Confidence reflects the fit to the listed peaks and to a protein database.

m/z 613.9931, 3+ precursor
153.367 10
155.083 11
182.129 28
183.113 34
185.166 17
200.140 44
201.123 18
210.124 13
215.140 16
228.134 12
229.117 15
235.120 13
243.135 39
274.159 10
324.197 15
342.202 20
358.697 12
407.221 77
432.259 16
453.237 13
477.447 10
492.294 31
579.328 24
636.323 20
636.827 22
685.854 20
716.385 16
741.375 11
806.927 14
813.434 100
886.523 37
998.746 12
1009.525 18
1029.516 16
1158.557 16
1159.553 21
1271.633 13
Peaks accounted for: y_3 +REK (432.259); y_4 +F (579.328); y_5 +H (716.385); y_5^2 (358.697); y_6 +P (813.434); y_6^2 (407.221); y_8 +TD (1029.516); y_9 +E (1158.557); y_10 +L (1271.633); y_10^2 (636.323); y_11^2 +V (685.854); y_13^2 +IE (806.927); b_2 +QV (228.134); y_12-H2O^2 (741.375); b_2-H2O (210.124); b_3-NH3 (324.197); b_4-NH3 (453.237); b_9-H2O (1009.525); a_2 (200.140); internal EV-CO (201.123); internal IE-CO (215.140); internal EV (229.117); internal PH (235.120); internal IE (243.135); internal VIE (342.202); y_10^2 iso1 (636.827); y_9 iso1 (1159.553)
Potential peptides:
- QVIEVLETDPHFREK	0.99
Modifications: none | Mass error: +2.6 ppm | Share of listed intensity explained: 76% | Bonds covered: 9 of 14 | Species: Mus musculus

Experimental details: The biological material was derived from Mus musculus. The sample was digested using trypsin. Mass spectrometer: Orbitrap Exploris 480. Fragmentation method: HCD.